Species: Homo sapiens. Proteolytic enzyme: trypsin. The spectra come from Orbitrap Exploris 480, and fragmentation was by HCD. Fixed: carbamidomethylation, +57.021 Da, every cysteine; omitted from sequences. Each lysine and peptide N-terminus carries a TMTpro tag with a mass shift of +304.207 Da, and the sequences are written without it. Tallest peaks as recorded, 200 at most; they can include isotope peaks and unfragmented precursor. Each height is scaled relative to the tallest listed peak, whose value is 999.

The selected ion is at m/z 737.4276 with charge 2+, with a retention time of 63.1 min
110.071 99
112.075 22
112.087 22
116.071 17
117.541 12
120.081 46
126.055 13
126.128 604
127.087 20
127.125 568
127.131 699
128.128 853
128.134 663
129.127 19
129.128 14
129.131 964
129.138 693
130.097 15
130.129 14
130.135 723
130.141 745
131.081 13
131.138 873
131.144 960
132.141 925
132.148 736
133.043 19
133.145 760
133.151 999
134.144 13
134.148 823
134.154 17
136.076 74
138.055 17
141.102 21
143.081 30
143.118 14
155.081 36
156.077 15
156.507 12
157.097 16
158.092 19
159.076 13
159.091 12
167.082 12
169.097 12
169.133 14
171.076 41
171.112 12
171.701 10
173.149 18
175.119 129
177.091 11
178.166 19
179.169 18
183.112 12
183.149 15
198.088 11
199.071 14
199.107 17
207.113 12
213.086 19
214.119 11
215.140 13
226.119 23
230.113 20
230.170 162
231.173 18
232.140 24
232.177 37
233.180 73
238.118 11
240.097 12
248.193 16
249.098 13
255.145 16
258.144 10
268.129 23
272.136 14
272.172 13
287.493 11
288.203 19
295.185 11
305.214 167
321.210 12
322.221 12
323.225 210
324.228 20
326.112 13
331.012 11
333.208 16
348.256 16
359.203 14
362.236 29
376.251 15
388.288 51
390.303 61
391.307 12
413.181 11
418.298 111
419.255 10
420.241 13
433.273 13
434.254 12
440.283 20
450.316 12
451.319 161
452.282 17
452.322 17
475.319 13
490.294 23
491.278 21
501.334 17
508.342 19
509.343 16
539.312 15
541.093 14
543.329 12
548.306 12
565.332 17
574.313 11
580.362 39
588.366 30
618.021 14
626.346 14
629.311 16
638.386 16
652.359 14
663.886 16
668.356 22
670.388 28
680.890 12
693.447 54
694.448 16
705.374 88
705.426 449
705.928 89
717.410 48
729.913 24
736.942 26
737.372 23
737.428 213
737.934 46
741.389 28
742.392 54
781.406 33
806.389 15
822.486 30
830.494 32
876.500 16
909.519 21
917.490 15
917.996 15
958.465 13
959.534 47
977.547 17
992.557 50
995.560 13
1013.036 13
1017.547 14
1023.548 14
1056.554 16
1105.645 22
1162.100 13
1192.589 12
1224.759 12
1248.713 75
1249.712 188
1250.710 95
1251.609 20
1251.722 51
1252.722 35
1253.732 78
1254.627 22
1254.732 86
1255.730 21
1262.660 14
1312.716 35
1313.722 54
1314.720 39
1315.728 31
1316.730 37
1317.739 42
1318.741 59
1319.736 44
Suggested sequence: LM[Oxidation]SELEK [good]
Modified residues: oxidation on M2 | Formula: C52[13C]14H114N10[15N]4O20S | Protein: Spectrin alpha chain, erythrocytic 1 (SPTA1, P02549) | Observed mass: 1472.841 Da
Fragment assignments:
  126.128 reporter
  127.125 reporter
  127.131 reporter
  128.128 reporter
  128.134 reporter
  129.127 reporter
  129.128 reporter
  129.131 reporter
  129.138 reporter
  130.129 reporter
  130.135 reporter
  130.141 reporter
  131.138 reporter
  131.144 reporter
  132.141 reporter
  132.148 reporter
  133.145 reporter
  133.151 reporter
  134.144 reporter
  134.148 reporter
  134.154 reporter
  305.214 intact tag
  390.303 a1
  391.307 a1 iso1
  418.298 b1
  451.319 y1
  452.322 y1 iso1
  501.334 b2-CH4SO
  565.332 b2
  580.362 y2
  588.366 b3-CH4SO
  652.359 b3
  693.447 y3
  694.448 y3 iso1
  705.426 precursor-CH4SO++
  705.928 precursor-CH4SO++ iso1
  717.410 b4-CH4SO
  737.428 precursor++
  737.934 precursor++ iso1
  781.406 b4
  822.486 y4
  830.494 b5-CH4SO
  909.519 y5
  959.534 b6-CH4SO
  992.557 y6-CH4SO
  1056.554 y6